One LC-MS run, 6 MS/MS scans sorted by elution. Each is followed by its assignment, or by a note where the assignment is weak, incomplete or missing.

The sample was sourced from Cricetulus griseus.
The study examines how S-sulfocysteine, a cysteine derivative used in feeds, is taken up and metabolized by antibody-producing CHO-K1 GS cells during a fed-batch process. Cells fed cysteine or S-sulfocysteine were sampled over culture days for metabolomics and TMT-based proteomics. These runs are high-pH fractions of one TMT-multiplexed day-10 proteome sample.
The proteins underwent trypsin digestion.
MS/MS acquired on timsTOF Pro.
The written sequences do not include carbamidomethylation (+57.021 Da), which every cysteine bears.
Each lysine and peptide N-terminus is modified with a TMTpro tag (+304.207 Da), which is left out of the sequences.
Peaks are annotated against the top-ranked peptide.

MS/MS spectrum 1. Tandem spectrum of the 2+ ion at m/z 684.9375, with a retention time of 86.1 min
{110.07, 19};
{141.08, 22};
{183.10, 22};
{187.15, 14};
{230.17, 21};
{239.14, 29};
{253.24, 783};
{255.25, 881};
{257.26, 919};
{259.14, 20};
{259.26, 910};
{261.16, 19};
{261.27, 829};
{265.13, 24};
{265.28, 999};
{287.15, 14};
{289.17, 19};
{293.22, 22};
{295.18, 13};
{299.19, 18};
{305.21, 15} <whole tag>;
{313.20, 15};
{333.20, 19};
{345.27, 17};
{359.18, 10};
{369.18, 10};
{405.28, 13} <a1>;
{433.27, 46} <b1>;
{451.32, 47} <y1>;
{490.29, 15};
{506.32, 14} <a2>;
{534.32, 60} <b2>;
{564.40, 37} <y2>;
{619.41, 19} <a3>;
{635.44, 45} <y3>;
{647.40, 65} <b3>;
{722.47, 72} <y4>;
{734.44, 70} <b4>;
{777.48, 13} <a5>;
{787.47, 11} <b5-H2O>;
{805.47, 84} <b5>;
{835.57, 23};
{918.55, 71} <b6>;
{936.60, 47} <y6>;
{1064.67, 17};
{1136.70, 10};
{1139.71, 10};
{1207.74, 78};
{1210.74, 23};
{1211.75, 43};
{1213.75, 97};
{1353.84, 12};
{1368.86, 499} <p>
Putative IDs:
1) QTLSALK (90%)

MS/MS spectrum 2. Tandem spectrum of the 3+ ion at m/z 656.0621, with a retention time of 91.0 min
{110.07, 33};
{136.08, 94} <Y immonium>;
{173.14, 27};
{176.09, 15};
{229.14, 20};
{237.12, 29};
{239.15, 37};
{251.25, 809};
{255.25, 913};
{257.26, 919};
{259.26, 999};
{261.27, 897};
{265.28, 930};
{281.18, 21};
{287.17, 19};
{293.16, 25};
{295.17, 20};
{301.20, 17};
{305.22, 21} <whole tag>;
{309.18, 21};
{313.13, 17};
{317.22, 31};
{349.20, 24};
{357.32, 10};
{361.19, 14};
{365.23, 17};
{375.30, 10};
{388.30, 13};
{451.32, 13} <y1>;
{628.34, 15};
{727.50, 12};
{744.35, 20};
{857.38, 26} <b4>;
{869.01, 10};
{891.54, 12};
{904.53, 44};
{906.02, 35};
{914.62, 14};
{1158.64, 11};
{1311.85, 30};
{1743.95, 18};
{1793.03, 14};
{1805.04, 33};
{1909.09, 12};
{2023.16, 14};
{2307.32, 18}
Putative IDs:
1) YCDNLLKK (90%)

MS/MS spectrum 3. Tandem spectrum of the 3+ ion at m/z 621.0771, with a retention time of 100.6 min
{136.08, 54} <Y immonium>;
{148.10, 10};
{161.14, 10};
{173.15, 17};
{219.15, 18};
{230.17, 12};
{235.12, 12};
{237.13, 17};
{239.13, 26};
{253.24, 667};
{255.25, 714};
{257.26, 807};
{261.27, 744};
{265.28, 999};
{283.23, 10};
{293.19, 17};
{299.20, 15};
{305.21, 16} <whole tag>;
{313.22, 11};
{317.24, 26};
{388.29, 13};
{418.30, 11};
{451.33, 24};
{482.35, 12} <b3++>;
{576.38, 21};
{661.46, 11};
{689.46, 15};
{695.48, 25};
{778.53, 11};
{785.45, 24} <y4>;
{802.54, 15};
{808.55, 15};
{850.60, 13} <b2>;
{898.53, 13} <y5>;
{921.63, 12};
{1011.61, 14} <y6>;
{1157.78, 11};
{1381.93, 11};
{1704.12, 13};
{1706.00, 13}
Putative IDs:
1) KLILGNYK (90%)

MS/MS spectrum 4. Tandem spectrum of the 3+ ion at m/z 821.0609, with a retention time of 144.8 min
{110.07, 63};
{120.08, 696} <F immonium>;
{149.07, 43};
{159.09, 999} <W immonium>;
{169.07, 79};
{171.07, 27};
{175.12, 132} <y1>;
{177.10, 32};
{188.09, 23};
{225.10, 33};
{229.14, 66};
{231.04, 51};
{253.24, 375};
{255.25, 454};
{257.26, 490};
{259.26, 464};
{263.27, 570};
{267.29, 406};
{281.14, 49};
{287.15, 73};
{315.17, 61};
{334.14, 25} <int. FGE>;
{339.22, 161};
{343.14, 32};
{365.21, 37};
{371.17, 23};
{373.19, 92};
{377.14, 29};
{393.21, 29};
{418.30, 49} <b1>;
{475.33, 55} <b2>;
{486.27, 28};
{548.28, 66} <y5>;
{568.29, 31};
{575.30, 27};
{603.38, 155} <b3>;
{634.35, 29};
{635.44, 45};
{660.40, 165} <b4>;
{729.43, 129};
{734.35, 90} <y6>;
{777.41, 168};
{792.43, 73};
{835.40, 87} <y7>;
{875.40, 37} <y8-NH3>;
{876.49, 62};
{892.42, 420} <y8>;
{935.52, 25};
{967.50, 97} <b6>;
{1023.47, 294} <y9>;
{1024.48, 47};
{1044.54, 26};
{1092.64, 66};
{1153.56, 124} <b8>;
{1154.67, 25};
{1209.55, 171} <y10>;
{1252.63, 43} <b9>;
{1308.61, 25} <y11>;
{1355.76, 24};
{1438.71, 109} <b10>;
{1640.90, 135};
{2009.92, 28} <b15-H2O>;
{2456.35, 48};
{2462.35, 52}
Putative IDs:
1) LGQGCFGEVWMGTWNGTTR (99%)

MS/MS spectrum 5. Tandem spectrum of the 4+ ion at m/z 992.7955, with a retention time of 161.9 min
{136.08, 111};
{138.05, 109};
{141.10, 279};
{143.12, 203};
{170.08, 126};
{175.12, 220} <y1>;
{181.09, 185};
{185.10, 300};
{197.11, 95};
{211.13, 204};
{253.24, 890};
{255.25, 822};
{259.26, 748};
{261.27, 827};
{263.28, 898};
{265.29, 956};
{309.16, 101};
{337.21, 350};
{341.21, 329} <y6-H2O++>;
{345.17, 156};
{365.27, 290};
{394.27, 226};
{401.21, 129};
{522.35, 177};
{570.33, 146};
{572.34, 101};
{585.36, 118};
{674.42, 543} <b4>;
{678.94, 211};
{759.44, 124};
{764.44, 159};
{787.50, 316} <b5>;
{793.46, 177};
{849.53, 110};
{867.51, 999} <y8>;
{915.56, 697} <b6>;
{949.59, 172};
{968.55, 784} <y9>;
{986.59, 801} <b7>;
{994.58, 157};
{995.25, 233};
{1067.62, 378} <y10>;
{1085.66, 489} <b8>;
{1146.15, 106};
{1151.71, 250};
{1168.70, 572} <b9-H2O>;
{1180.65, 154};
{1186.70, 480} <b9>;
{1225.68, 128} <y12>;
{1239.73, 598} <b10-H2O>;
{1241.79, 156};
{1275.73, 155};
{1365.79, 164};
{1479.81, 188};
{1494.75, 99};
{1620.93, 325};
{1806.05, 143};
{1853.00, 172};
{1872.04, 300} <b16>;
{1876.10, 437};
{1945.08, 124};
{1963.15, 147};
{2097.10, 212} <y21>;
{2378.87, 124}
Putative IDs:
1) AQAVLQAVTAVQTANTPLSGTTVSESAVTPAQSPVLR (90%)

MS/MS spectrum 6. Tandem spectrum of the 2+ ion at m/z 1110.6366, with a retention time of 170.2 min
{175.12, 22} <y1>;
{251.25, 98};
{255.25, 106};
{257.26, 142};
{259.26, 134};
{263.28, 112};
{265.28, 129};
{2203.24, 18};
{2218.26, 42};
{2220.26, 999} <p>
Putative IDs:
1) GFTLNDAANSLLIIAQVR (60%)
2) anything else (40%)